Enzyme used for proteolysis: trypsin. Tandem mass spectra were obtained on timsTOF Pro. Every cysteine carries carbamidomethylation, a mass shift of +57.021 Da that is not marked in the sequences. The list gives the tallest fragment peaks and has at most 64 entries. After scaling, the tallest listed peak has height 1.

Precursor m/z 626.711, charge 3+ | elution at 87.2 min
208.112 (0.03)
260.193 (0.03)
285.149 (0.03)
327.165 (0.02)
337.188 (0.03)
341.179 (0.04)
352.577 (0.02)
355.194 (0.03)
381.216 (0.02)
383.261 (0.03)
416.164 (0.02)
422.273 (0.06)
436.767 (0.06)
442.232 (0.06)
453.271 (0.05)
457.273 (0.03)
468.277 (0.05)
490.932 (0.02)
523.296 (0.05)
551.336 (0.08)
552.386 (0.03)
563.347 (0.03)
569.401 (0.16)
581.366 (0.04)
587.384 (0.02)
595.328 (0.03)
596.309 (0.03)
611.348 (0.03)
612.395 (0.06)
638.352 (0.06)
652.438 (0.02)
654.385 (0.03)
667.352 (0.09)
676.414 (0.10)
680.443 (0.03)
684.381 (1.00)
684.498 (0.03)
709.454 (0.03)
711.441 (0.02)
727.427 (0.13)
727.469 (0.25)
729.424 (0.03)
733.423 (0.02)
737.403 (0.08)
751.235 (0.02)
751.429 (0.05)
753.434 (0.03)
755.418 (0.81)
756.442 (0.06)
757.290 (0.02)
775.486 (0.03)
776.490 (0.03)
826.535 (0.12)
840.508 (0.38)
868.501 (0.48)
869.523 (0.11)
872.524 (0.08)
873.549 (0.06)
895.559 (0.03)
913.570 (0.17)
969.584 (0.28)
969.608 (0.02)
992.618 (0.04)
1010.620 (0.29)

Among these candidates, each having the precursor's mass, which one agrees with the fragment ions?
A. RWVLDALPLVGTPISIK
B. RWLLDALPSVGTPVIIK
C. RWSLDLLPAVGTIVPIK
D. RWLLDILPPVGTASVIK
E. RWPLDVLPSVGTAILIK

The answer is RWLLDALPSVGTPVIIK, option B.

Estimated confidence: very high
Identified fragments: 260.193 y2, 341.179 int PSVG, 355.194 int VGTP, 569.401 y5, 652.438 y6-H2O, 667.352 b5-NH3, 684.381 b5, 709.454 y7-H2O, 727.427 a6, 727.469 y7, 737.403 b6-H2O, 755.418 b6, 826.535 y8, 840.508 a7, 868.501 b7, 895.559 y9-H2O, 913.570 y9, 992.618 y10-H2O, 1010.620 y10